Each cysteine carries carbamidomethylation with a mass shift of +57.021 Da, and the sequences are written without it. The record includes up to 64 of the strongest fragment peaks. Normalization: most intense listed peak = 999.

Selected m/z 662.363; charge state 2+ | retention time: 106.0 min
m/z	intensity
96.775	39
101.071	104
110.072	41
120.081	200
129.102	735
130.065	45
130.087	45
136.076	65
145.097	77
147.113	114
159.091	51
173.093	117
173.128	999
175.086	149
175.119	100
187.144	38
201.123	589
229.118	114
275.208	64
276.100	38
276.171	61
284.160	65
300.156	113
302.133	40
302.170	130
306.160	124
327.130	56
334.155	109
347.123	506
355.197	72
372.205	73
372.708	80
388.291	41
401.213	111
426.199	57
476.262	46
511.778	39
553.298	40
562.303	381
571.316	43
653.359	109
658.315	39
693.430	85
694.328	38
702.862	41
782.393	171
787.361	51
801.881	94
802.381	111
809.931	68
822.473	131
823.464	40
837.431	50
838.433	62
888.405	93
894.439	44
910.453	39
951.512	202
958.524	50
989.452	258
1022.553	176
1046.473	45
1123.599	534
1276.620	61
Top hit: TVTAEESAFLKK
Est. probability: 0.99
Intensity explained: 59%; Neutral mass: 1322.711 Da
Identified fragments:
120.081 → imm F
129.102 → y1-H2O
130.087 → y1-NH3
145.097 → internal-TA-CO
147.113 → y1
173.093 → internal-TA
173.128 → a2
201.123 → b2
275.208 → y2
284.160 → b3-H2O
302.133 → internal-TAE
302.170 → b3
355.197 → b4-H2O
388.291 → y3
476.262 → y8++
511.778 → y9++
553.298 → y10-H2O++
562.303 → y10++
653.359 → precursor-H2O++
693.430 → y6
822.473 → y7
951.512 → y8
1022.553 → y9
1123.599 → y10

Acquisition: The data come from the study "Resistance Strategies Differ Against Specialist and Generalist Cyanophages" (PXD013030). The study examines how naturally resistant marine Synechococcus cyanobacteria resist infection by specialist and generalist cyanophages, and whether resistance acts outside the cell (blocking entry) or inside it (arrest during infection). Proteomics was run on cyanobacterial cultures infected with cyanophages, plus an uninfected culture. Recorded for this sample: organism: Synechococcus; treatment: cyanophage infection. Enzymatic digestion was performed using trypsin. MS2 spectra: HCD, acquired on Q Exactive.